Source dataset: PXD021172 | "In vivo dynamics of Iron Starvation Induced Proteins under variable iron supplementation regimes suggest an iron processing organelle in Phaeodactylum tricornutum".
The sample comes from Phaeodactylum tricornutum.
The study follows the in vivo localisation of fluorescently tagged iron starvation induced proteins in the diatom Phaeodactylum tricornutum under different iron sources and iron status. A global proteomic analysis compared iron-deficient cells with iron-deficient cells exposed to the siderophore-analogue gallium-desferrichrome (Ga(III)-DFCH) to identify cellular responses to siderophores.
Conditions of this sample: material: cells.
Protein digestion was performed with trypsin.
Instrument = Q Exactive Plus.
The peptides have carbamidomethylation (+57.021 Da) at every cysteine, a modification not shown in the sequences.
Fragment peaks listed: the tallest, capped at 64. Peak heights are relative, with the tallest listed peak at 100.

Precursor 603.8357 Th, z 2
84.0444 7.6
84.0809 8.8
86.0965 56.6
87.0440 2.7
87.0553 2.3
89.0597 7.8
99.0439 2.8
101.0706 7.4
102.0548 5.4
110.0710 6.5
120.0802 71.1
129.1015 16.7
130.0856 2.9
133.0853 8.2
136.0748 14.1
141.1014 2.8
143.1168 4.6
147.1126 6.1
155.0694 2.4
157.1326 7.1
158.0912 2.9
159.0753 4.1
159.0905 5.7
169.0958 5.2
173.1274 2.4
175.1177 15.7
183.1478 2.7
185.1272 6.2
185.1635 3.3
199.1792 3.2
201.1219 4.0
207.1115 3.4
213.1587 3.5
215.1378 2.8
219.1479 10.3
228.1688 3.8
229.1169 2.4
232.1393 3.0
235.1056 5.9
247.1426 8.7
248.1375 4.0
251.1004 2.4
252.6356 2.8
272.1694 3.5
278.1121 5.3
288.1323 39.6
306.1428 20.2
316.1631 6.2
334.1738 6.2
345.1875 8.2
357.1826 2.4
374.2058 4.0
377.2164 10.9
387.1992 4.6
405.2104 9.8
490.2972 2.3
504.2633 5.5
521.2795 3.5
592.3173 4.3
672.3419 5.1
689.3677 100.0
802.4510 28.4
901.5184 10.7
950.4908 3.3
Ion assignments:
175.1177	y(1)+
521.2795	y(4)+
592.3173	y(5)+
689.3677	y(6)+
345.1875	y(6)++
802.4510	y(7)+
901.5184	y(8)+
159.0753	b(2)+
306.1428	b(3)+
405.2104	b(4)+
158.0912	y(1)-NH3+
357.1826	y(3)-NH3+
672.3419	y(6)-NH3+
288.1323	b(3)-H2O+
387.1992	b(4)-H2O+
377.2164	a(4)+
141.1014	internal PA-CO
169.0958	internal PA
185.1635	internal VL-CO
207.1115	internal SF-CO
213.1587	internal VL
219.1479	internal FV-CO
235.1056	internal SF
247.1426	internal FV
316.1631	internal PAF
334.1738	internal SFV
84.0444	immonium Q-NH3
86.0965	immonium L/I
101.0706	immonium Q
120.0802	immonium F
Top hit: ASFVLPAFAQR 99%
Modifications: none
Elemental formula: C57H87N15O14
Monoisotopic mass: 1205.6557 Da
Mass error: +1.0 ppm
Cleavages seen: 7 of 10
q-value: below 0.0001
Source protein: Spermine/spermidine synthase (PHATRDRAFT_55177, B7GDS3)
Protein positions: 285-295
Residues the ladder does not order: A1-S2, F8-Q10